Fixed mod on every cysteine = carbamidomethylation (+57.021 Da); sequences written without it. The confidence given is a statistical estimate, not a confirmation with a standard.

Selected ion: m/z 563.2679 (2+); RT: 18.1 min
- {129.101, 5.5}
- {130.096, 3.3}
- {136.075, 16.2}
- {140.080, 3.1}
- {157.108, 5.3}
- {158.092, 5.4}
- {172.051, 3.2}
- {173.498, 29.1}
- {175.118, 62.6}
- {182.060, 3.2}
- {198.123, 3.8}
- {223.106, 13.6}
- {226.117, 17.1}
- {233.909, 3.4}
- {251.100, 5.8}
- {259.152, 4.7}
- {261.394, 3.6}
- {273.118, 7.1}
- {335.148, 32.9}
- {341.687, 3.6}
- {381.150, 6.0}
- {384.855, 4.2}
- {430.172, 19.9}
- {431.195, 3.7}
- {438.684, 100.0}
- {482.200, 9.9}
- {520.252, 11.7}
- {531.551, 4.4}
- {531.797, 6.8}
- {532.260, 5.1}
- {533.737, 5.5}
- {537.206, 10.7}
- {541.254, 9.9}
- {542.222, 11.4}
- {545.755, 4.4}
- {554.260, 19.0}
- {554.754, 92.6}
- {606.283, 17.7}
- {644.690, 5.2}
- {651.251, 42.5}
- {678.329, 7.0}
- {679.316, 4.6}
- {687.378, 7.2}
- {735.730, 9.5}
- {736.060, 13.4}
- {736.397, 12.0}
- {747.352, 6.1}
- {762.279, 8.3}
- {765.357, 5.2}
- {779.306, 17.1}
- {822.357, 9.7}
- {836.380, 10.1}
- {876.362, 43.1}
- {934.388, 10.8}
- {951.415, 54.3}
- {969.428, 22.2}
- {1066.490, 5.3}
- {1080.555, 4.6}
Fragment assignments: y1 (175.118), y6 (606.283), y8 (822.357), y9 (969.428), b4 (520.252), b6 (678.329), b7 (765.357), b8 (836.380), b9 (951.415), y1-H2O (157.108), y1-NH3 (158.092), y2-NH3 (273.118), y4-NH3 (431.195), b7-H2O (747.352), b9-NH3 (934.388), prec-H2O^2 (554.260), prec-NH3^2 (554.754)
Sequences that fit: {"RFSEGTSADR": "confident"}
Monoisotopic mass: 1124.5210 Da | Precursor error: +0.2 ppm | Explained intensity: 40% | Bond coverage: 7 of 9 | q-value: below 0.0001 | Source protein: 26S proteasome regulatory subunit 10B (Psmc6, P62334) | Neutral mass: 1124.521 Da | Residues the ladder does not order: S3-E4, G5-T6

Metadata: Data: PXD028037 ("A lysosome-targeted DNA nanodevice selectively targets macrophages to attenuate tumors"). This sample is of Mus musculus origin. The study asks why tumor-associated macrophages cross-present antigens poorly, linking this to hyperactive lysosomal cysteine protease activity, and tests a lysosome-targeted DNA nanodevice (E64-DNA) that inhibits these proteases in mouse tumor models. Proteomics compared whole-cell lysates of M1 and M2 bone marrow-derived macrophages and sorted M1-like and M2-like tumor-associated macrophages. Peptides were generated by digestion with trypsin. For these measurements the instrument was Orbitrap Fusion Lumos and fragmentation was done by HCD.